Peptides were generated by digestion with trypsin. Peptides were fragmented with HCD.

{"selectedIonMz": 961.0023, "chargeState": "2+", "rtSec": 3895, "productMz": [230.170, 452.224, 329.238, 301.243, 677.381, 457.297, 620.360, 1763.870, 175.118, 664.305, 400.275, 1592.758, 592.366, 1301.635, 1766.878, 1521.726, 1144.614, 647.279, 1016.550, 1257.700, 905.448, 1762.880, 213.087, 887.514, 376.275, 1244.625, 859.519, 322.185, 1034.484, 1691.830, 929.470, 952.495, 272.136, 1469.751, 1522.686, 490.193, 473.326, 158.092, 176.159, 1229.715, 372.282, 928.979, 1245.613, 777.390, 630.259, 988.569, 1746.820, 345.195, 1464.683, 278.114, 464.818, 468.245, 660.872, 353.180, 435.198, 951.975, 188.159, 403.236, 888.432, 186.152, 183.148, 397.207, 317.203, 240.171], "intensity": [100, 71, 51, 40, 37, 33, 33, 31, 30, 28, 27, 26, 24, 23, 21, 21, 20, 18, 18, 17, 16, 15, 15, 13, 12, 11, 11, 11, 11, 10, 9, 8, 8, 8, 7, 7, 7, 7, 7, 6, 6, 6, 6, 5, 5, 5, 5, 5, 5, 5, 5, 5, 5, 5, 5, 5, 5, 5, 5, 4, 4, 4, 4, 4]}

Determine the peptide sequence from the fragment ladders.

The precursor sits at m/z 961.0023 with charge 2+, so the neutral mass is 1919.990 Da.

y ions: C-terminus first, starting mass water plus a proton (19.018):
y1 175.118: +156.100 = R
y3 452.224: +277.106 = a gap that could be N + Y
y5 664.305: +212.081 = a gap that could be D + P
y6 777.390: +113.085 = L/I
y7 905.448: +128.058 = Q
y8 1034.484: +129.036 = E
y10 1244.625: +210.141 = a gap that could be L/I + P
y11 1301.635: +57.010 = G
y13 1521.726: +220.091 = a gap that could be G + Y
y14 1592.758: +71.032 = A
Beyond the last y ion, up to the whole peptide (MH+): 328.24 = V with the terminal +229.16

In the b series, reading runs from the N-terminus and begins at a proton (1.007):
b1 329.238: +328.231 = V with the terminal +229.16
b2 400.275: +71.037 = A
b3 457.297: +57.022 = G
b4 620.360: +163.063 = Y
b5 677.381: +57.021 = G
b7 887.514: +210.133 = a gap that could be L/I + P
b8 1016.550: +129.036 = E
b9 1144.614: +128.064 = Q
b10 1257.700: +113.086 = L/I

What the steps support is [TMT6plex]-VAGYG[210.133]EQL[212.081][277.106]R; they leave the rest open. Read L as L or I.

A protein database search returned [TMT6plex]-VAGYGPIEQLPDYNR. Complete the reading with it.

Gap 210.133 -> PI (210.137)
Gap 212.081 -> PD (212.080)
Gap 277.106 -> YN (277.106)
The peptide's calculated mass is 1919.994 Da.

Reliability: 0.99
Peak assignments: {"y1-17": 158.09, "y1": 175.12, "internal-PD": 213.09, "cleaved tag": 230.17, "y2-17": 272.14, "internal-YN": 278.11, "a1": 301.24, "b1": 329.24, "a2": 372.28, "internal-GPIE": 397.21, "b2": 400.28, "y3-17": 435.20, "y3": 452.22, "b3": 457.30, "internal-PIEQ": 468.25, "internal-PDYN": 490.19, "a4": 592.37, "b4": 620.36, "y5-17": 647.28, "y5": 664.31, "b5": 677.38, "y6": 777.39, "a7": 859.52, "b7": 887.51, "y7": 905.45, "parent-17^2+": 952.50, "a8": 988.57, "b8": 1016.55, "y8": 1034.48, "b9": 1144.61, "y10": 1244.63, "b10": 1257.70, "y11": 1301.64, "y13": 1521.73, "y14": 1592.76}